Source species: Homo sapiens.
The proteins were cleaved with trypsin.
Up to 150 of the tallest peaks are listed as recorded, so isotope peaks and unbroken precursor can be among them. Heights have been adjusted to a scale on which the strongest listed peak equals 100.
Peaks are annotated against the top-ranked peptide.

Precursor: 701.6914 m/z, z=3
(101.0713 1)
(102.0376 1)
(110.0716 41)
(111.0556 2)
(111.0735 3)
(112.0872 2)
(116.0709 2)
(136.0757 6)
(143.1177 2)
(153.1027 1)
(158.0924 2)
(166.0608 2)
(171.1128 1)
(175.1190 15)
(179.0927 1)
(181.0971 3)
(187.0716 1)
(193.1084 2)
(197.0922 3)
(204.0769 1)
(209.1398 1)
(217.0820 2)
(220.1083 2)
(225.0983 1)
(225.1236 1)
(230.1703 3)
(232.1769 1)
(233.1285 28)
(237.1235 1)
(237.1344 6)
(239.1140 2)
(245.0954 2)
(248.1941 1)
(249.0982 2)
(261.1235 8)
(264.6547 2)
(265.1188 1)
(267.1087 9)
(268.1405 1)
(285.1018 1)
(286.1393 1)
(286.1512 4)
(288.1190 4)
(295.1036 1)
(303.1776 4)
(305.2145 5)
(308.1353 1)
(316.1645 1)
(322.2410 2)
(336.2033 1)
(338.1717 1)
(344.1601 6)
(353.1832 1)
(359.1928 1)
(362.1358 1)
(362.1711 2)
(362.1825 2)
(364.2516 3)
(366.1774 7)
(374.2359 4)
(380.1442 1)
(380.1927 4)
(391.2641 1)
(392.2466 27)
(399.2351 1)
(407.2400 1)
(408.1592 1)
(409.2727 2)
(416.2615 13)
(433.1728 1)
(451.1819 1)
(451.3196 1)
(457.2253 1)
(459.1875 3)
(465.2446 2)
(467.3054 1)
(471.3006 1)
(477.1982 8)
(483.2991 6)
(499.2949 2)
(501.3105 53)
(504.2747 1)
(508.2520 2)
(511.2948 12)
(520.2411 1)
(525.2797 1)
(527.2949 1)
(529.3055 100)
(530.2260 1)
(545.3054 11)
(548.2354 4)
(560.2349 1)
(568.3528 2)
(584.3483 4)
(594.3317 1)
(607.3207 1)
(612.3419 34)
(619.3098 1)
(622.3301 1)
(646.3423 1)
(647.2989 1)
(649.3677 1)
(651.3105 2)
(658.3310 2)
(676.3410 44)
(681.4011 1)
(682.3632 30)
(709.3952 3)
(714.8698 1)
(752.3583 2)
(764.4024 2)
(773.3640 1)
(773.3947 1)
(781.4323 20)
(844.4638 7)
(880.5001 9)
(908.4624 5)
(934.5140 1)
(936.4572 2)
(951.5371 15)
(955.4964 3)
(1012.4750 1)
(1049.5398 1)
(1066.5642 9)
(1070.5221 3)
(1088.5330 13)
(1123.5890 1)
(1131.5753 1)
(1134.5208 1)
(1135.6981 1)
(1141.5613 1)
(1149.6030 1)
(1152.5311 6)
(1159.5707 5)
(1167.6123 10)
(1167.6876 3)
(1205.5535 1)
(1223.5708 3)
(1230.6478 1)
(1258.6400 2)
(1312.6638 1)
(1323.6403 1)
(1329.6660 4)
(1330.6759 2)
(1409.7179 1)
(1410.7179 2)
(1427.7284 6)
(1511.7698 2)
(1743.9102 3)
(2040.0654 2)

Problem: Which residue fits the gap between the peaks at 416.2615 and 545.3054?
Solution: The spacing of 129.0439 matches glutamate (E), whose residue mass is 129.0426.

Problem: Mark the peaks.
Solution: immonium Q 101.0713 | immonium H 110.0716 | immonium H M+1 111.0735 | immonium R-NH3 112.0872 | immonium Y 136.0757 | int. AV-CO 143.1177 | y1-NH3+ 158.0924 | int. AV 171.1128 | y1+ 175.1190 | int. DA 187.0716 | int. VH-CO 209.1398 | int. TD 217.0820 | int. PY-CO 233.1285 | int. YT-CO 237.1235 | int. VH 237.1344 | int. HE-CO 239.1140 | int. M(+15.99)P 245.0954 | int. HE-H2O 249.0982 | int. PY 261.1235 | int. YT 265.1188 | int. HE 267.1087 | int. HM(+15.99) 285.1018 | int. DAV 286.1393 | y2-NH3+ 286.1512 | int. TDA 288.1190 | y2+ 303.1776 | tag ion 305.2145 | int. VVH 336.2033 | int. PYT-H2O 344.1601 | int. YTD-H2O 362.1358 | int. PYT 362.1711 | int. HEI-H2O 362.1825 | a1+ 364.2516 | int. VHE 366.1774 | int. YTD 380.1442 | int. HEI 380.1927 | b1+ 392.2466 | y3-NH3+ 399.2351 | int. AVVH 407.2400 | int. M(+15.99)PY 408.1592 | y3+ 416.2615 | int. YTDA 451.1819 | int. VVHE 465.2446 | int. PYTD 477.1982 | a2+ 501.3105 | int. HEIQ 508.2520 | b2-H2O+ 511.2948 | y4-H2O+ 527.2949 | b2+ 529.3055 | y4+ 545.3054 | int. PYTDA 548.2354 | b3-CH4SO+ 612.3419 | int. PYTDAV 647.2989 | b3-H2O+ 658.3310 | b3+ 676.3410 | y5+ 682.3632 | b4-CH4SO+ 709.3952 | y6-NH3+ 764.4024 | b4+ 773.3947 | y6+ 781.4323 | y7+ 880.5001 | a5+ 908.4624 | y8-NH3+ 934.5140 | b5+ 936.4572 | y8+ 951.5371 | y9-NH3+ 1049.5398 | y9+ 1066.5642 | b7-CH4SO+ 1088.5330 | b7-H2O+ 1134.5208 | y10-H2O+ 1149.6030 | b7+ 1152.5311 | b8-CH4SO+ 1159.5707 | y10+ 1167.6123 | b8-H2O+ 1205.5535 | b8+ 1223.5708 | b9-CH4SO+ 1258.6400 | y11-H2O+ 1312.6638 | y12-H2O+ 1409.7179 | y12-H2O+ M+1 1410.7179 | y12+ 1427.7284

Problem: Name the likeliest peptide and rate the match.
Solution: (+304.21)-SHM(+15.99)PYTDAVVHEIQR (0.99)

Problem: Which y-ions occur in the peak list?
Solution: y1, y2, y3, y4, y5, y6, y7, y8, y9, y10 and y12.